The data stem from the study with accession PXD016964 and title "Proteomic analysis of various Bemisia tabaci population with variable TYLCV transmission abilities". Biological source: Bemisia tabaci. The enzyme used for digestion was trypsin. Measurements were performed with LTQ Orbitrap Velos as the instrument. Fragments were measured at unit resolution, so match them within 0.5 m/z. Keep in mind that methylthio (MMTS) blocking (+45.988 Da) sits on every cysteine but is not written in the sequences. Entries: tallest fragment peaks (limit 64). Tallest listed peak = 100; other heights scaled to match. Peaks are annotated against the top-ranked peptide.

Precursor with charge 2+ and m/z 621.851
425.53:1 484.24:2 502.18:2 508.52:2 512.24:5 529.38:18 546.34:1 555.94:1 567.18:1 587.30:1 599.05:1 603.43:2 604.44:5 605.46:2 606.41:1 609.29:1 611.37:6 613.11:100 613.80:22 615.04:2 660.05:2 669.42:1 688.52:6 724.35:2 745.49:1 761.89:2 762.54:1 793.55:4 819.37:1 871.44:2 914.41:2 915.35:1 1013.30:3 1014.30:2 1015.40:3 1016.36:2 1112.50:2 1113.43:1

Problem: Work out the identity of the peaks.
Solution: 613.11 = parent-H2O++; 613.80 = parent-NH3++; 611.37 = y5; 512.24 = y4; 1015.40 = y9; 724.35 = y6; 508.52 = y9++; 502.18 = b5-NH3; 1016.36 = y9 13C

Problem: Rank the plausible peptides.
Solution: QVGSFIVSHLR
Conf.: 99%